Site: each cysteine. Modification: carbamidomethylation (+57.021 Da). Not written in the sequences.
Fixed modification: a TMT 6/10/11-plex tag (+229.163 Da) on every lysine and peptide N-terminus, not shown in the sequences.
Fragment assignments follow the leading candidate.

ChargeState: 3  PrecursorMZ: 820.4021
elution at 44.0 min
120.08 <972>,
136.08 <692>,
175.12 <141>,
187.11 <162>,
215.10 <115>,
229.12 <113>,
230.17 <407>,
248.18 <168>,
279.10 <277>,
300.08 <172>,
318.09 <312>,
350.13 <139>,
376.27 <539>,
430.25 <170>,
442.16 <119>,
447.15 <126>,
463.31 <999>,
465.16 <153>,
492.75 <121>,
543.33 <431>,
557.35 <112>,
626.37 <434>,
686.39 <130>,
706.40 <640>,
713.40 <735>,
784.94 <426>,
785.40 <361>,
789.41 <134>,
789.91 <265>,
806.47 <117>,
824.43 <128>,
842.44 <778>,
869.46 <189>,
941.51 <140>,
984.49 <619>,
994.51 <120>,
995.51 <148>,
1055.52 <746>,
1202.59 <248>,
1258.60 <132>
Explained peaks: 120.08 = imm F | 136.08 = imm Y | 187.11 = DV-CO internal | 215.10 = DV internal | 229.12 = VE internal | 230.17 = whole tag | 279.10 = YD internal | 350.13 = YDA internal | 376.27 = y1 | 430.25 = b2 | 442.16 = YYD internal | 463.31 = y2 | 543.33 = b3 | 626.37 = y3 | 706.40 = b4 | 713.40 = y4 | 824.43 = y5-H2O | 842.44 = y5 | 869.46 = b5 | 941.51 = y6 | 984.49 = b6 | 1055.52 = b7 | 1202.59 = b8
First choice: AEIYYDAFNSDVESYSK - fairly confident
PTMs: only the fixed ones
Explained intensity: 76%
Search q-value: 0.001
Protein match: Class I SAM-dependent methyltransferase (E8L03_13100, A0ABX6NHS8)
Protein's organism: Oceanidesulfovibrio marinus
Residues whose order the peaks leave open: A1-E2, N9-D11

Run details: The sample was prepared from Oceanidesulfovibrio marinus. Peptides were generated by digestion with trypsin. The peptide ions were fragmented by HCD; the mass spectrometer was Q Exactive Plus.